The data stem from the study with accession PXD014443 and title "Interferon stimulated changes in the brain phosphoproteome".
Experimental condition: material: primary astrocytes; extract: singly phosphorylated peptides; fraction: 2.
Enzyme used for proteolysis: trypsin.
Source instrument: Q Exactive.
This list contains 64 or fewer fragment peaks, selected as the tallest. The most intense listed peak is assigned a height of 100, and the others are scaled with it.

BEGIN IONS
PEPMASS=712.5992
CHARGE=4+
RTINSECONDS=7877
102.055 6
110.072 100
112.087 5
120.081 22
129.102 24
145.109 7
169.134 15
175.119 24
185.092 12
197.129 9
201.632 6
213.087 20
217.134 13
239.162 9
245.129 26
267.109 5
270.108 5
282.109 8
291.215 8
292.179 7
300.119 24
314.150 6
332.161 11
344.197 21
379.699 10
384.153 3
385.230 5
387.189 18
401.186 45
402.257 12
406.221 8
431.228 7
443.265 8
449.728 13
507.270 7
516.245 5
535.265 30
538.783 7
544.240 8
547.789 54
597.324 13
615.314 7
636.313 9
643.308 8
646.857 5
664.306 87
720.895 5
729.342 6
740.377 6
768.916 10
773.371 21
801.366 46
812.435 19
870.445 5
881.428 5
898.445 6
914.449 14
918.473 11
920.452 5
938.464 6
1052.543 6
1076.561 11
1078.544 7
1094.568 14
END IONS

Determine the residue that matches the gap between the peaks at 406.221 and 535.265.
Between the peaks lies a gap of 129.044, matching glutamate (E), for which the residue mass is 129.043.

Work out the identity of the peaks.
175.119 y1 +R
402.257 y3 +AR
201.632 y3^2
379.699 y7^2
292.179 b1 +[+144.1021]-F
406.221 b2 +N
535.265 b3 +E
664.306 b4 +E
801.366 b5 +H
401.186 b5^2
914.449 b6 +I
729.342 b11^2
385.230 y3-17
740.377 y7-18
898.445 y9-98
449.728 y9-98^2
1094.568 y11-98
547.789 y11-98^2
597.324 y12-98^2
646.857 y13-98^2
768.916 y15-98^2
812.435 y16-98^2
918.473 y18-98^2
507.270 a3
636.313 a4
773.371 a5
169.134 int(VP-28)
185.092 int(SP)
197.129 int(VP)
213.087 int(PD)
217.134 int(PF-28)
245.129 int(PF)
267.109 int(EH)
282.109 int(PDS-18)
300.119 int(PDS)
314.150 int(SPF-18)
332.161 int(SPF)
344.197 int(PFV)
431.228 int(SPFV)
443.265 int(PFVV)
544.240 int(PDSPF)
643.308 int(PDSPFV)
102.055 immonium E
110.072 immonium H
112.087 immonium R-17
120.081 immonium F
145.109 intact tag

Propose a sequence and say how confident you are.
[+144.1021]-FNEEHIPDSPFVVPVAS[+79.9663]PSGDARR
Reliability: 90%
Alternative assignments: [+144.1021]-FNEEHIPDSPFVVPVASPS[+79.9663]GDARR - 10%
These differ only in where the modification sits.